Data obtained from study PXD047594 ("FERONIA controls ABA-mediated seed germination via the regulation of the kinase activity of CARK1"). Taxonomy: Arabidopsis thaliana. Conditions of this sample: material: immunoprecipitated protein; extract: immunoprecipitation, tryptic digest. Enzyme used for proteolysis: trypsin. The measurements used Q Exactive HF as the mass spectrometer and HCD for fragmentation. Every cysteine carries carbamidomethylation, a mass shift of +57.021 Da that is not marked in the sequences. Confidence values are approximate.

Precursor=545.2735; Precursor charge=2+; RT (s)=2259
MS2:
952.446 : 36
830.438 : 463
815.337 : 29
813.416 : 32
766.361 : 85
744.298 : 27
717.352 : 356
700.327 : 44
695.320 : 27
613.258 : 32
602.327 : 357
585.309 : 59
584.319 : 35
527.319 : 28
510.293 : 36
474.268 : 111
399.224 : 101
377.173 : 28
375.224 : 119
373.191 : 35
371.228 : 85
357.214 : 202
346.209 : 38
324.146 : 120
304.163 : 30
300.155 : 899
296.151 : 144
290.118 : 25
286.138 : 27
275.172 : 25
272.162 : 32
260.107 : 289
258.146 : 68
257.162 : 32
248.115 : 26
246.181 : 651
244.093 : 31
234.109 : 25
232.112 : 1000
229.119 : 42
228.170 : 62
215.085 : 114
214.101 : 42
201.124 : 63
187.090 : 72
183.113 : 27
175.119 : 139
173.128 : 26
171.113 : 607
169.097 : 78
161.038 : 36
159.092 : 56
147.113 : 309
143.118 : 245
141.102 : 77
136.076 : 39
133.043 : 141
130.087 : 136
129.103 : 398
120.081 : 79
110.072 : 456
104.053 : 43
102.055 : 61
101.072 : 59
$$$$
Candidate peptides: {"CVLDQGIER": 0.99}
Modifications: only the fixed ones | Elemental formula: C44H76N14O16S | Theoretical neutral mass: 1088.5284 Da | Precursor mass error: +3.7 ppm | Intensity explained: 44% | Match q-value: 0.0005 | Precursor neutral mass: 1088.532 Da | Order not fixed by the main ion series: C1-V2, G6-I7
Peak annotations:
232.112: a2
300.155: internal-GIE
830.438: y7
602.327: y5
717.352: y6
260.107: b2
133.043: a1
175.119: y1
474.268: y4
102.055: immonium E
101.072: immonium Q
700.327: y6-17
584.319: y5-18
373.191: b3
813.416: y7-17
304.163: y2